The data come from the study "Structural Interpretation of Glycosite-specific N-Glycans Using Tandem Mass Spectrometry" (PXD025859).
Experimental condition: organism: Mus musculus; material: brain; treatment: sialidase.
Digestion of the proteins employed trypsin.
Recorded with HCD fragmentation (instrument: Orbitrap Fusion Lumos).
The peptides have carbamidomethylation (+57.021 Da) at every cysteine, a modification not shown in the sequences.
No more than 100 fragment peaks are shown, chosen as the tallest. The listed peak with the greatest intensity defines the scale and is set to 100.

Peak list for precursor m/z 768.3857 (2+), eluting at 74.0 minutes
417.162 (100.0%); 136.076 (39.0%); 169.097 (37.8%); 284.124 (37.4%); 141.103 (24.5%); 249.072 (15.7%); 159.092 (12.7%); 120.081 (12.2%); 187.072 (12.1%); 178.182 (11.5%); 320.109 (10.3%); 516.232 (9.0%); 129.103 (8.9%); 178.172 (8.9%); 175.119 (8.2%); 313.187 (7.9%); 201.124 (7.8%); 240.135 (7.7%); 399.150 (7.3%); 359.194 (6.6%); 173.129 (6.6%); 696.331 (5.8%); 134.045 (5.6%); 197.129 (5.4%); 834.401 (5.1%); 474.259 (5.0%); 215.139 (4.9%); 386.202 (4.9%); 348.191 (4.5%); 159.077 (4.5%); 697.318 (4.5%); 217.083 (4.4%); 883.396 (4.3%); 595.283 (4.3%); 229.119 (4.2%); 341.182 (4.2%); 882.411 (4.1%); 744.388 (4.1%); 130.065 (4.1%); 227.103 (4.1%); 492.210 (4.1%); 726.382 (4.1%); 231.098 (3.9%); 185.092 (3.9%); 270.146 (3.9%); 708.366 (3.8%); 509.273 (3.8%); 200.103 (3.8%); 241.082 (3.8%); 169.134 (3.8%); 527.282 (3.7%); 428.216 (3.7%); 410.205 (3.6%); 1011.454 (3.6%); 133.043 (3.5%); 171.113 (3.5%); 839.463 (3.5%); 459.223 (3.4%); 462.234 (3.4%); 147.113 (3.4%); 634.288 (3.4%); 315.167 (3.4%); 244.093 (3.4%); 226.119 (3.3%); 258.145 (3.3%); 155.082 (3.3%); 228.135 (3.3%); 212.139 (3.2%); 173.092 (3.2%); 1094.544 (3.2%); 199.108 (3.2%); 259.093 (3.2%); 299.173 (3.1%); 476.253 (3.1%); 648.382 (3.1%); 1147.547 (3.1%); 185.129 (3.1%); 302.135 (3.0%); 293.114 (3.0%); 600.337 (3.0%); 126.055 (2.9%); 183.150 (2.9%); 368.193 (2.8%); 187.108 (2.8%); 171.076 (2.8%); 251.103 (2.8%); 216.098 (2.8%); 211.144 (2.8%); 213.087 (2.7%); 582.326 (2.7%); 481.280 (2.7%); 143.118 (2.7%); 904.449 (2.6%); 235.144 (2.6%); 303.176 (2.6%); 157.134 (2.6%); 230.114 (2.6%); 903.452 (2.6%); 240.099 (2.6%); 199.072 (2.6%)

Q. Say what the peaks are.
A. 134.045 y1, 249.072 y2, 320.109 y3, 417.162 y4, 516.232 y5, 258.145 b3, 359.194 b4, 744.388 b8, 399.150 y4-H2O, 240.135 b3-H2O, 341.182 b4-H2O, 428.216 b5-H2O, 527.282 b6-H2O, 726.382 b8-H2O, 839.463 b9-H2O, 284.124 internal-PAD, 299.173 internal-VQA, 313.187 internal-QAI, 315.167 internal-SVQ, 348.191 internal-AIY, 386.202 internal-SVQA, 476.253 internal-QAIY, 136.076 Y immonium

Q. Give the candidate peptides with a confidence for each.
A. GSITSVQAIYVPADD [99%]

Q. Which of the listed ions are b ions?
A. b3, b4 and b8.

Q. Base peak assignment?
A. At m/z 417.162: y4, corresponding to the last 4 residues (PADD), charge 1+.

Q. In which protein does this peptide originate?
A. ATP synthase F(1) complex catalytic subunit beta, mitochondrial (ATP5F1B, Q5ZLC5, Gallus gallus), residues 357 to 371 (shared; other genes: 5).